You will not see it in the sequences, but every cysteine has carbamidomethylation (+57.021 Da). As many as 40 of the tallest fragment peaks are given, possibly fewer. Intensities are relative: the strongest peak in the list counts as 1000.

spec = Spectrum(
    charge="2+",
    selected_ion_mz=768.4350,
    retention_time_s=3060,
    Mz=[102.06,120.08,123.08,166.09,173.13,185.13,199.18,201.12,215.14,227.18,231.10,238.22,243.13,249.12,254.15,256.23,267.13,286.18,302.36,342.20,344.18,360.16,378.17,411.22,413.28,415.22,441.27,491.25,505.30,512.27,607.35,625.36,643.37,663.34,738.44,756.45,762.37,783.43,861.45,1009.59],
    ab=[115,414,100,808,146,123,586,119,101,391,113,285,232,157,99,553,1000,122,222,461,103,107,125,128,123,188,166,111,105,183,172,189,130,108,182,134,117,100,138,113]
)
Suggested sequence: IIDVTTIVTALETF
Estimated confidence: 0.50
Other candidates: ILDVTTIVTALETF (prob. 0.50)
Observed mass: 1534.855 Da
Annotated peaks (best match): {"166.09": "y1", "267.13": "y2", "227.18": "b2", "342.20": "b3", "441.27": "b4", "643.37": "b6", "756.45": "b7", "249.12": "y2-18", "378.17": "y3-18", "491.25": "y4-18", "663.34": "y6-18", "625.36": "b6-18", "738.44": "b7-18", "1009.59": "b10-18", "199.18": "a2", "413.28": "a4", "173.13": "internal VT-28", "185.13": "internal AL", "201.12": "internal VT", "215.14": "internal TI", "231.10": "internal ET", "243.13": "internal LE", "286.18": "internal TAL", "344.18": "internal LET", "415.22": "internal TALE", "102.06": "E immonium", "120.08": "F immonium"}

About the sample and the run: The sample was sourced from Legionella pneumophila. Proteins were subjected to digestion with trypsin. Instrument: Q Exactive; fragmentation: HCD.